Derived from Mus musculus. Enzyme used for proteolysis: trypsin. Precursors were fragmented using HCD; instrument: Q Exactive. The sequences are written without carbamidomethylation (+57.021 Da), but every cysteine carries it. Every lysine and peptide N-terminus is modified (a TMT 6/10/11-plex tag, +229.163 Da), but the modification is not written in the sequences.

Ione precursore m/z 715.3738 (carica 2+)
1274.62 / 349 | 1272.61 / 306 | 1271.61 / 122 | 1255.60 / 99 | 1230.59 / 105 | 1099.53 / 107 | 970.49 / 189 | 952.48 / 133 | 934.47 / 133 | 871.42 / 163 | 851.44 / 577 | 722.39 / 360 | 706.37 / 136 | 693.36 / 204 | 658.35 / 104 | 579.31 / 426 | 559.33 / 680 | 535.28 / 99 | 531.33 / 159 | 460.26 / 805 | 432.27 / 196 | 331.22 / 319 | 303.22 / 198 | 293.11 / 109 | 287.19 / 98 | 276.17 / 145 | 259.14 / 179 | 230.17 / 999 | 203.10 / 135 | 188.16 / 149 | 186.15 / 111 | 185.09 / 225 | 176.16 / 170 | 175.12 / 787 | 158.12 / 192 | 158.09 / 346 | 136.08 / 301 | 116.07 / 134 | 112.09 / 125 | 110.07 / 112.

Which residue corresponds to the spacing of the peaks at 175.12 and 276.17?
It works out to 101.05, which fits threonine (T) (residue mass 101.05).

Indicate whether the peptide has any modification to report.
No, none.

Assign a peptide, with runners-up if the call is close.
TEVYETTTTR (prob. 0.99)

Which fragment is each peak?
175.12 y1 | 276.17 y2 | 579.31 y5 | 871.42 y7 | 970.49 y8 | 1099.53 y9 | 331.22 b1 | 460.26 b2 | 559.33 b3 | 722.39 b4 | 851.44 b5 | 952.48 b6 | 158.09 y1-NH3 | 259.14 y2-NH3 | 934.47 b6-H2O | 303.22 a1 | 432.27 a2 | 531.33 a3 | 706.37 parent-H2O(2+) | 185.09 int TT-H2O | 203.10 int TT | 293.11 int YE | 112.09 immonium R-NH3 | 136.08 immonium Y | 230.17 tag ion